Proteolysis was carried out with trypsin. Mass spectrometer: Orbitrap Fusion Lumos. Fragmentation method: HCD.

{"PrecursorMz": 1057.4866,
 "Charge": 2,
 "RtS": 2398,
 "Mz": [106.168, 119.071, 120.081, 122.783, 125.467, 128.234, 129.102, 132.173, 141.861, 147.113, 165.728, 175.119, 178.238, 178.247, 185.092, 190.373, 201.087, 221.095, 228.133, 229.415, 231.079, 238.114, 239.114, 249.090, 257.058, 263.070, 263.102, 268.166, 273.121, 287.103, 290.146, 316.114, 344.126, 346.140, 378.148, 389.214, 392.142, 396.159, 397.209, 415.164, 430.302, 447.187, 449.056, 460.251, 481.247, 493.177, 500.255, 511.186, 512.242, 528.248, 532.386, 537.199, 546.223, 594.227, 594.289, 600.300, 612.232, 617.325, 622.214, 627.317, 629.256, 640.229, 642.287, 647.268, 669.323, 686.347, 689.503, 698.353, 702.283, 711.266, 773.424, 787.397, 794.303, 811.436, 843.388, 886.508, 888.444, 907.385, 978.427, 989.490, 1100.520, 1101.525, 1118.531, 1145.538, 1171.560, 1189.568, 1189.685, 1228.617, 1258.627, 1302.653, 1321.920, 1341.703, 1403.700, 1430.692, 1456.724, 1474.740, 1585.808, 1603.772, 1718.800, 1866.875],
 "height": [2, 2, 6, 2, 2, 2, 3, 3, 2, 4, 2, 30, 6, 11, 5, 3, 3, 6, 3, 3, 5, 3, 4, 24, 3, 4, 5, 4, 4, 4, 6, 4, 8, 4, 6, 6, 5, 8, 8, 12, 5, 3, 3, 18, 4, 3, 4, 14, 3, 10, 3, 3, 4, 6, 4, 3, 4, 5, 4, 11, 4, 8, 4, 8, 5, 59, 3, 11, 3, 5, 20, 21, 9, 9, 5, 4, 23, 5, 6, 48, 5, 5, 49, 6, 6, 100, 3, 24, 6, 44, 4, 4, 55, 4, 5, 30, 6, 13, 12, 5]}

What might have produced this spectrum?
{"M[Oxidation]TFDEATLAETTTPEAVDR": "99%"}

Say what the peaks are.
1189.57 (y_11) | 686.35 (y_6) | 1403.70 (y_13) | 1118.53 (y_10) | 989.49 (y_9) | 1302.65 (y_12) | 175.12 (y_1) | 1474.74 (y_14) | 249.09 (b_2) | 888.44 (y_8) | 787.40 (y_7) | 460.25 (y_4) | 511.19 (b_4) | 1603.77 (y_15) | 1718.80 (y_16) | 794.30 (b_7-H2O) | 396.16 (b_3) | 647.27 (b_6-CH4SO) | 640.23 (b_5) | 397.21 (PEAV internal) | 1171.56 (y_11-H2O) | 221.10 (a_2) | 120.08 (Imm-F) | 290.15 (y_2) | 389.21 (y_3) | 378.15 (b_3-H2O) | 978.43 (b_9-H2O) | 1101.53 (y_10-H2O 13C) | 669.32 (y_6-NH3) | 907.39 (b_8-H2O) | 1100.52 (y_10-H2O) | 263.10 (FD internal) | 231.08 (b_2-H2O) | 1456.72 (y_14-H2O) | 711.27 (b_6) | 392.14 (FDE internal) | 185.09 (b_2-CH4SO) | 622.21 (b_5-H2O) | 612.23 (a_5) | 316.11 (DEA internal) | 273.12 (y_2-NH3) | 447.19 (b_4-CH4SO) | 493.18 (b_4-H2O) | 201.09 (EA internal)

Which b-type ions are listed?
b2, b3, b4, b5 and b6.